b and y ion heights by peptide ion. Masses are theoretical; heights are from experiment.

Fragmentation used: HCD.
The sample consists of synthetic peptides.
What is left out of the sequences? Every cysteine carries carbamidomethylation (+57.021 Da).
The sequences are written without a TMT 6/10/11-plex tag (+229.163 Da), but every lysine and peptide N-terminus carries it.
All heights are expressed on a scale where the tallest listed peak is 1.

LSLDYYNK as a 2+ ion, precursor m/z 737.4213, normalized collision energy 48
Masse 343.254, Int. 1.00 b1
Masse 376.276, Int. 0.37 y1
Masse 430.286, Int. 0.82 b2
Masse 490.319, Int. 0.25 y2
Masse 543.370, Int. 0.13 b3
Masse 653.382, Int. 0.11 y3
Masse 658.397, Int. 0.94 b4
Masse 816.445, Int. 0.06 y4
Masse 821.461, Int. 0.06 b5
Masse 931.472, Int. 0.01 y5
Masse 984.524, Int. 0.01 b6

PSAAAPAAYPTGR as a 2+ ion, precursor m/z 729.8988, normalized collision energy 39
Masse 175.119, Int. 0.56 y1
Masse 232.140, Int. 0.12 y2
Masse 327.223, Int. 0.02 b1
Masse 333.188, Int. 0.03 y3
Masse 414.255, Int. 0.40 b2
Masse 430.241, Int. 0.41 y4
Masse 452.238, Int. 0.04 y9++
Masse 485.292, Int. 0.54 b3
Masse 556.329, Int. 0.86 b4
Masse 593.304, Int. 0.11 y5
Masse 627.366, Int. 1.00 b5
Masse 664.341, Int. 0.08 y6
Masse 724.419, Int. 0.06 b6
Masse 735.378, Int. 0.05 y7
Masse 795.456, Int. 0.34 b7
Masse 832.431, Int. 0.31 y8
Masse 866.493, Int. 0.27 b8
Masse 903.468, Int. 0.13 y9
Masse 974.505, Int. 0.14 y10
Masse 1029.557, Int. 0.06 b9
Masse 1045.542, Int. 0.13 y11
Masse 1132.575, Int. 0.12 y12
Masse 1284.679, Int. 0.11 b12

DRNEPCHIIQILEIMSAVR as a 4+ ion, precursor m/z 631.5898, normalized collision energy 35
Masse 175.119, Int. 0.10 y1
Masse 274.187, Int. 0.01 y2
Masse 282.152, Int. 0.01 y5++
Masse 345.224, Int. 0.04 y3
Masse 372.696, Int. 0.03 b4++
Masse 380.180, Int. 0.08 b7+++
Masse 417.875, Int. 0.16 b8+++
Masse 432.257, Int. 0.25 y4
Masse 455.570, Int. 0.10 b9+++
Masse 498.256, Int. 0.60 b10+++
Masse 501.237, Int. 0.06 b6++
Masse 535.951, Int. 0.08 b11+++
Masse 563.297, Int. 0.37 y5
Masse 569.767, Int. 1.00 b7++
Masse 616.659, Int. 0.02 b13+++
Masse 626.309, Int. 0.61 b8++
Masse 676.381, Int. 0.32 y6
Masse 682.851, Int. 0.50 b9++
Masse 744.384, Int. 0.03 b4
Masse 746.880, Int. 0.76 b10++
Masse 803.422, Int. 0.19 b11++
Masse 805.424, Int. 0.42 y7
Masse 859.964, Int. 0.07 b12++
Masse 918.508, Int. 0.24 y8
Masse 924.485, Int. 0.11 b13++
Masse 1001.467, Int. 0.02 b6
Masse 1031.592, Int. 0.09 y9
Masse 1159.650, Int. 0.05 y10